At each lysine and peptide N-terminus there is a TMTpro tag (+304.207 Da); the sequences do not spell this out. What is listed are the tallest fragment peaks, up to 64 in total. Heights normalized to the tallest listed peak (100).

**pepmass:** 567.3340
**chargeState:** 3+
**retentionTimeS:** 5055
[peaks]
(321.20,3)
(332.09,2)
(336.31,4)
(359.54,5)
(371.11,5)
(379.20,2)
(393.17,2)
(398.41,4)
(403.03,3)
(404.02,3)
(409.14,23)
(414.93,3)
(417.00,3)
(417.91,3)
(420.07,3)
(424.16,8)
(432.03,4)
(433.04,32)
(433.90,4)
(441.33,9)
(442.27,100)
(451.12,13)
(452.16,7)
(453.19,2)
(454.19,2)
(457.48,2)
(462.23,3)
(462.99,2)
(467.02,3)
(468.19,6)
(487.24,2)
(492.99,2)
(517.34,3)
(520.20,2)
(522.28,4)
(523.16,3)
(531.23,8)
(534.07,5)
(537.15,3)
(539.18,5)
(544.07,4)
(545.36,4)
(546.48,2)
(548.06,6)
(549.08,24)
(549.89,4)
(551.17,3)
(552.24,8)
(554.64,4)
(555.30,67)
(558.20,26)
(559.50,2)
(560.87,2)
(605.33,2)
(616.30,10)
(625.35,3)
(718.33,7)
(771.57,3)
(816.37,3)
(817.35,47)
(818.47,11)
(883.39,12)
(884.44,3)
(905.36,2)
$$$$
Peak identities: {"b5++": 409.14, "y5++": 442.27, "y1": 451.12, "y2": 552.24, "b9-H2O++": 616.30, "b4": 718.33, "b5": 817.35, "b5 13C": 818.47, "y5": 883.39, "y5 13C": 884.44}
Putative IDs: {"GDQLVPFSTK": "high"}
Modifications: only the fixed ones
Calculated monoisotopic mass: 1698.9802 Da
Species: Homo sapiens

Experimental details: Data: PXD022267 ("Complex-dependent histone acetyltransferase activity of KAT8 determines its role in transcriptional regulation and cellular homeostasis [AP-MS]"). Source organism: Homo sapiens. Conditions of this sample: strain: THP-1; material: cells, anti-FLAG immunoprecipitate; treatment: anti-FLAG pull-down; mixed bait: parental, FLAG-KANSL2, FLAG-KANSL3, FLAG-KAT8. Digestion protease: trypsin. Spectra from Orbitrap Fusion Lumos, fragmentation method CID. Low-resolution MS/MS; allow 0.5 m/z on fragment masses.